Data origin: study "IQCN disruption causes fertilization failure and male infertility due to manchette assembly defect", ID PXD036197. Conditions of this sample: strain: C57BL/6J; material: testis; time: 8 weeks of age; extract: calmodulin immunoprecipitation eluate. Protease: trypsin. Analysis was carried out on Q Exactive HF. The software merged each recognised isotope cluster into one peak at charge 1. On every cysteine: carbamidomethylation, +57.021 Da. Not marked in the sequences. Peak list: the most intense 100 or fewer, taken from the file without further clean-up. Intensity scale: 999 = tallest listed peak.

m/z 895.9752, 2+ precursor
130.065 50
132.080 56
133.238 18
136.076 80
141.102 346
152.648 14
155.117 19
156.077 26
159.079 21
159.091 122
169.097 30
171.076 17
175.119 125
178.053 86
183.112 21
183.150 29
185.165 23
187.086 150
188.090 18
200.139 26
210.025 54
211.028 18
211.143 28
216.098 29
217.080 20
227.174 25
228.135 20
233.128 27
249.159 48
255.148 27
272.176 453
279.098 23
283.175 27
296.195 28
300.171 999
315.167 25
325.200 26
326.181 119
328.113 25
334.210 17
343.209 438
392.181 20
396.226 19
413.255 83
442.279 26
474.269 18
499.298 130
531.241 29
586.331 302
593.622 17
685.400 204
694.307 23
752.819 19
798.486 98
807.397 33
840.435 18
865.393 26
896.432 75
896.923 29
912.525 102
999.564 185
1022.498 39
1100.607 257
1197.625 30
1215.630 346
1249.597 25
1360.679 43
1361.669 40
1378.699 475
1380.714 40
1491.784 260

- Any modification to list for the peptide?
  No modifications to list.

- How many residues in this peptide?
  Residues: 16.

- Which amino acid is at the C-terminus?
  Arginine, R.

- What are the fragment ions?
  300.171,b2
1378.699,y13
272.176,a2
343.209,y3
1215.630,y12
141.102,internal-PA-CO
586.331,y6
1491.784,y14
1100.607,y11
685.400,y7
999.564,y10
499.298,y5
175.119,y1
159.091,imm. W
326.181,y3-NH3
912.525,y9
798.486,y8
413.255,b3
136.076,imm. Y
1360.679,y13-H2O
1197.625,y12-H2O
169.097,internal-PA
200.139,internal-NL-CO
442.279,y4
325.200,y3-H2O
315.167,internal-SNL
279.098,internal-YD
217.080,internal-DT
228.135,internal-NL
392.181,internal-IYD

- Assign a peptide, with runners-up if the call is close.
  LWIYDTSNLVSGVPAR (confidence 99%)

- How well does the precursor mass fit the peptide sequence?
  Theoretical m/z 895.9754; mass error -0.2 ppm.

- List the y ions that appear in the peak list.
  y1, y3, y4, y5, y6, y7, y8, y9, y10, y11, y12, y13 and y14.